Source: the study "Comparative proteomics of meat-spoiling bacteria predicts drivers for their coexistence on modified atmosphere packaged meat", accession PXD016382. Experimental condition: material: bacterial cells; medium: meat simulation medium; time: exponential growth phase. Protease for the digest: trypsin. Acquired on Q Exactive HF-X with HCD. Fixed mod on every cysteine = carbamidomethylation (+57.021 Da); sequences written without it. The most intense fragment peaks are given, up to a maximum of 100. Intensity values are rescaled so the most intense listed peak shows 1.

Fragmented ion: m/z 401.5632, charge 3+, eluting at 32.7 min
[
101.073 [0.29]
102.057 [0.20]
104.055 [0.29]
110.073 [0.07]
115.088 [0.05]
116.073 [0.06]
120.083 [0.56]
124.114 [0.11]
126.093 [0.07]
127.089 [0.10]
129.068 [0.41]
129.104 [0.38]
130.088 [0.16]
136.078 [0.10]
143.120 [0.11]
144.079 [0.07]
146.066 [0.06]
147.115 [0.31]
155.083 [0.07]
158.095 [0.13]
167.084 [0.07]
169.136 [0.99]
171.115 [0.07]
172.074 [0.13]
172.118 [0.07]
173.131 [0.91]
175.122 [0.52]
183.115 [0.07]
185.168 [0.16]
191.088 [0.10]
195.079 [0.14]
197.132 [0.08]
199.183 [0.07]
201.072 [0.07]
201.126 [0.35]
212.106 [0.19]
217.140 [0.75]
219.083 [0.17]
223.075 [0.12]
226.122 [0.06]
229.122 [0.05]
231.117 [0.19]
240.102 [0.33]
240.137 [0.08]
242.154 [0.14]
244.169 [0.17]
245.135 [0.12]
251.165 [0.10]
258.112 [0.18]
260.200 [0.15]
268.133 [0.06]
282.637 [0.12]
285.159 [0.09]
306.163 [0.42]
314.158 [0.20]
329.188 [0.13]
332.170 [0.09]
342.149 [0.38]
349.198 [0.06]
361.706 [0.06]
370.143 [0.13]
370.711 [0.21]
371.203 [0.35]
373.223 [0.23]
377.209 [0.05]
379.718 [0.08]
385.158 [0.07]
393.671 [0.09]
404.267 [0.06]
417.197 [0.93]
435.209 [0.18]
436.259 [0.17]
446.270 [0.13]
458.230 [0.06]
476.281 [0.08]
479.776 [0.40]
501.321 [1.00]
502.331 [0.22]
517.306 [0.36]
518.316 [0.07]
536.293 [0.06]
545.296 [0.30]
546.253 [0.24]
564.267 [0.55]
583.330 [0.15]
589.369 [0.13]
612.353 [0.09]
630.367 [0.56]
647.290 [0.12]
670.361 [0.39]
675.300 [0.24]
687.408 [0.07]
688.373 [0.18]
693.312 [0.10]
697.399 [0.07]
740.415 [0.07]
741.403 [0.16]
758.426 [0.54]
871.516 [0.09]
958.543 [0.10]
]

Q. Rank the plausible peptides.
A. IMSLQEPTRK [99%]

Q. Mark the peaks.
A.
y1	147.115
y3	404.267
y4	501.321
y4^2	251.165
y5	630.367
y6	758.426
y6^2	379.718
y7	871.516
y7^2	436.259
y8	958.543
y8^2	479.776
y9^2	545.296
b2	245.135
b3	332.170
y1-H2O	129.104
y1-NH3	130.088
y5-H2O	612.353
y6-H2O	740.415
y6-NH3	741.403
y6-H2O^2	370.711
y6-NH3^2	371.203
y9-H2O^2	536.293
b3-H2O	314.158
a2	217.140
internal-SLQ	329.188
internal-SLQE	458.230
immonium Q	101.073
immonium E	102.057
immonium M	104.055

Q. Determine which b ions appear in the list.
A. b2 and b3.

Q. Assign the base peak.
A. The signal at m/z 501.321 is annotated y4: the last 4 residues (PTRK), charge 1+.

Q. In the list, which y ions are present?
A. y1, y3, y4, y5, y6, y7, y8 and y9.